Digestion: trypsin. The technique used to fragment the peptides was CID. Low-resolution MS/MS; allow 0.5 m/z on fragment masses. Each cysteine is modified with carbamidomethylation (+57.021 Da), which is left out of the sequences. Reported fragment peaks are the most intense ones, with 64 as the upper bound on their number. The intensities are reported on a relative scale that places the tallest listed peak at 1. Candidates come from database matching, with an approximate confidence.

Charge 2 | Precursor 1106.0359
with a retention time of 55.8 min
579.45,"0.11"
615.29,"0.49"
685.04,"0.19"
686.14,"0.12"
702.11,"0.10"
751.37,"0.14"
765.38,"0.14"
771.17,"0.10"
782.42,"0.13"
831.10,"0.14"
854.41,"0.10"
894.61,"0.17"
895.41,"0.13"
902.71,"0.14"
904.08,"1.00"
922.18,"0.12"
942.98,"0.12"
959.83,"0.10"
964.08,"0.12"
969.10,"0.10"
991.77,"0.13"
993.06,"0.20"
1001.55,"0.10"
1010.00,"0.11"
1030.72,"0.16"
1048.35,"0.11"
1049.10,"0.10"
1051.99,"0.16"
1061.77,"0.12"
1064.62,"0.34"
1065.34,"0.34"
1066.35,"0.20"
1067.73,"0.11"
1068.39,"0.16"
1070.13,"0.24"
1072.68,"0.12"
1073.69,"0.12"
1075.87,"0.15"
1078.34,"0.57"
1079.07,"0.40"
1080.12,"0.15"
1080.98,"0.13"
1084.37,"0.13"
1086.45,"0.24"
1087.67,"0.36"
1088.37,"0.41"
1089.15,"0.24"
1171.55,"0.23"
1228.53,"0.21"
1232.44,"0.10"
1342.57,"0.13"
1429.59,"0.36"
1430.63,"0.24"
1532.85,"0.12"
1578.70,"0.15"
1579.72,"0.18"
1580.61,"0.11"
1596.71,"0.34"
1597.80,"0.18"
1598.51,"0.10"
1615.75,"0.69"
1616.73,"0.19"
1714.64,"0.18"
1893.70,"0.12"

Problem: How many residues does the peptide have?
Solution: It contains 21 residues.

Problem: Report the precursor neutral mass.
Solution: A neutral mass of 2210.057 Da follows from (m/z − 1.00728) × 2.

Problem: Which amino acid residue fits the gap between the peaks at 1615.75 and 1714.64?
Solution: Taking the difference yields 98.89, in agreement with valine (V), residue mass 99.07.

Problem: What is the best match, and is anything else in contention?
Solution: LLGNVVWSNGPENSEPAEGNK (0.99)

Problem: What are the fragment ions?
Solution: 579.45 b(6)-17; 615.29 y(6); 765.38 b(7)-17; 782.42 b(7); 993.06 y(19)^2; 1171.55 y(11); 1228.53 y(12); 1342.57 y(13); 1429.59 y(14); 1430.63 y(14) 13C; 1578.70 b(15)-18; 1579.72 b(15)-17; 1580.61 b(15)-17 13C; 1596.71 b(15); 1597.80 b(15) 13C; 1615.75 y(15); 1616.73 y(15) 13C; 1714.64 y(16)

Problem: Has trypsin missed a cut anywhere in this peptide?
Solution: There are none.